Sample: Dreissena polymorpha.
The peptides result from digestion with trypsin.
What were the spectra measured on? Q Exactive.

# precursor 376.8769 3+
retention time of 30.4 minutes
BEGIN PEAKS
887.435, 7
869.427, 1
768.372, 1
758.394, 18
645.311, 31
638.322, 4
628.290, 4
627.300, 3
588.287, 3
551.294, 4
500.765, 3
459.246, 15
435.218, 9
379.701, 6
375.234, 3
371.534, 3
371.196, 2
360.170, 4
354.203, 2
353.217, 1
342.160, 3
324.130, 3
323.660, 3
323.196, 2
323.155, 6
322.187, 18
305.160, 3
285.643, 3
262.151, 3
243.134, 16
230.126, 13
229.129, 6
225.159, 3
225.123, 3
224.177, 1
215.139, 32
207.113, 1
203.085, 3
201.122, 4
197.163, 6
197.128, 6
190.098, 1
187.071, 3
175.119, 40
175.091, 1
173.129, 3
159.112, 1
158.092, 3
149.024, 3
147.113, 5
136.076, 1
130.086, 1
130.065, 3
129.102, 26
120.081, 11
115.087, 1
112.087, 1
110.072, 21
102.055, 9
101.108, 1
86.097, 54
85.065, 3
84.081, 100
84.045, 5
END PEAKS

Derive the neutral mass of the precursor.
Multiplying (m/z − 1.00728) by 3 gives a neutral mass of 1127.609 Da.

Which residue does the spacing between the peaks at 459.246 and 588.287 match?
Spacing 129.041 -> glutamate (E), residue mass 129.043.

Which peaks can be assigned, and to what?
175.119 y1 | 322.187 y2 | 459.246 y3 | 230.126 y3 2+ | 588.287 y4 | 645.311 y5 | 323.155 y5 2+ | 758.394 y6 | 379.701 y6 2+ | 887.435 y7 | 500.765 y8 2+ | 158.092 y1-NH3 | 305.160 y2-NH3 | 285.643 y4-H2O 2+ | 627.300 y5-H2O | 869.427 y7-H2O | 435.218 y7-H2O 2+ | 224.177 b2-H2O | 225.159 b2-NH3 | 353.217 b3-H2O | 354.203 b3-NH3 | 101.108 a1 | 187.071 int. GE | 215.139 int. LE-CO | 225.123 int. LE-H2O | 243.134 int. LE | 324.130 int. GEH | 84.045 imm E-H2O | 84.081 imm K-NH3 | 86.097 imm L/I | 102.055 imm E | 110.072 imm H | 112.087 imm R-NH3 | 120.081 imm F

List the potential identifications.
KLEIGEHFR (very strong)

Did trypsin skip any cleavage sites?
1, C-terminal to K1.

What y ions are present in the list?
y1, y2, y3, y4, y5, y6, y7 and y8.

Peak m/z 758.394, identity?
The ion y6 gives the peak at m/z 758.394; it corresponds to the last 6 residues (IGEHFR), charge 1+.